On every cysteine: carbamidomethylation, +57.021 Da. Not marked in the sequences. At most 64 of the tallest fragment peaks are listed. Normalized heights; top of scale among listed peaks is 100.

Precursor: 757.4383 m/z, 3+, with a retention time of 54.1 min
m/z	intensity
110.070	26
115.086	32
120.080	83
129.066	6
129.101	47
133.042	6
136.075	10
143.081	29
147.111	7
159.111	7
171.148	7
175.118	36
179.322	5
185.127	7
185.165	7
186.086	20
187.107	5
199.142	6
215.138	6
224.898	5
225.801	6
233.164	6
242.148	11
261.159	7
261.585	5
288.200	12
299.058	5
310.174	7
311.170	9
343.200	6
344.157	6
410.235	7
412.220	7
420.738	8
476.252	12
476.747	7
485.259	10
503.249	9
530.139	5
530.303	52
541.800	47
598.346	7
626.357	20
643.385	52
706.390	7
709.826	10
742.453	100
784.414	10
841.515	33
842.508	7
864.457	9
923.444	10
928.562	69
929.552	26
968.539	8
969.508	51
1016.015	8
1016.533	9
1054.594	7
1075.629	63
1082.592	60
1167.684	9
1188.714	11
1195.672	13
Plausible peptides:
- RLDIQGTGQLLFSVVINQLR: 99%
PTMs: none
Share of listed intensity explained: 70%
From protein: Polymeric immunoglobulin receptor (PIGR, P01833)
Residues: 192-211
Precursor neutral mass: 2269.293 Da
Residues the ladder does not order: R1-Q5, G6-Q9, N17-Q18
Assigned peaks:
- 175.118: y1
- 288.200: y2
- 530.303: y4
- 643.385: y5
- 742.453: y6
- 841.515: y7
- 928.562: y8
- 1075.629: y9
- 1188.714: y10
- 626.357: b5
- 969.508: b9
- 485.259: b9^2+
- 1082.592: b10
- 541.800: b10^2+
- 1195.672: b11
- 598.346: b11^2+
- 412.220: b8-H2O^2+
- 476.252: b9-H2O^2+
- 476.747: b9-NH3^2+
- 706.390: b13-H2O^2+
- 1054.594: a10
- 1167.684: a11
- 159.111: internal SV-CO
- 171.148: internal VV-CO
- 186.086: internal QG
- 187.107: internal SV
- 199.142: internal VV
- 233.164: internal LF-CO
- 242.148: internal IQ
- 261.159: internal LF
- 344.157: internal QGTG
- 120.080: imm(F)

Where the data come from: The sample was sourced from Homo sapiens. Ion dissociation was performed by HCD.